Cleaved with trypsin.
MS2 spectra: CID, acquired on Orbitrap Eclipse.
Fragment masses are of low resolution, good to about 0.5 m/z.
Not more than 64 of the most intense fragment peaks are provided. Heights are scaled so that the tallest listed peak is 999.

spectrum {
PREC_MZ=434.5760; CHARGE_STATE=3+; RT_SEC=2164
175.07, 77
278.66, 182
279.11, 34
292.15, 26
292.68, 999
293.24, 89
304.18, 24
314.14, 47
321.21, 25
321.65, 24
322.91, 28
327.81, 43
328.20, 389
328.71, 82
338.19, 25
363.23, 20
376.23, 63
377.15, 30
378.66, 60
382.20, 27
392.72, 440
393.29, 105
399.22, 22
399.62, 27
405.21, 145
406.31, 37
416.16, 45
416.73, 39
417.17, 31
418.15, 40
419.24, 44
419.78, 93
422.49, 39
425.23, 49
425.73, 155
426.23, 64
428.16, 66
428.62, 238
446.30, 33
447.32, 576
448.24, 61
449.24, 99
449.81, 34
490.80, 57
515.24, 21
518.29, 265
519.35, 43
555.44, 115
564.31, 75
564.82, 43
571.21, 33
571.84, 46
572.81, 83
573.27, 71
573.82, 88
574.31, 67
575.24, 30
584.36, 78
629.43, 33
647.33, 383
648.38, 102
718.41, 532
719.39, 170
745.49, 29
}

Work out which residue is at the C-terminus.
Arginine, i.e. R.

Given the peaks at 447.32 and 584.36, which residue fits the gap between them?
Observed difference: 137.04. Matching residue: histidine (H). Residue mass: 137.06.

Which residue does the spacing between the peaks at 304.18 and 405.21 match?
Spacing 101.03 -> threonine (T), residue mass 101.05.

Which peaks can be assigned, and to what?
* 175.07 = y1
* 304.18 = y2
* 405.21 = y3
* 518.29 = y4
* 647.33 = y5
* 718.41 = y6
* 376.23 = b1
* 447.32 = b2
* 584.36 = b3
* 292.68 = b3++
* 328.20 = b4++
* 392.72 = b5++
* 449.24 = b6++
* 564.31 = b8++
* 555.44 = b8-H2O++
* 406.31 = y3 isotope
* 448.24 = b2 isotope
* 519.35 = y4 isotope
* 648.38 = y5 isotope
* 719.39 = y6 isotope

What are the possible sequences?
* [+304.2071]-AAHAELTER - secure, 99%

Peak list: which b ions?
b1, b2, b3, b4, b5, b6 and b8.

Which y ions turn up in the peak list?
y1, y2, y3, y4, y5 and y6.

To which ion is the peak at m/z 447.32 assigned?
It is b2 at m/z 447.32: the first 2 residues (AA), charge 1+.

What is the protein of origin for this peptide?
Lyase (KY5_2233, A0A291Q699), residues 86 to 94 (other genes whose proteins hold it: 1).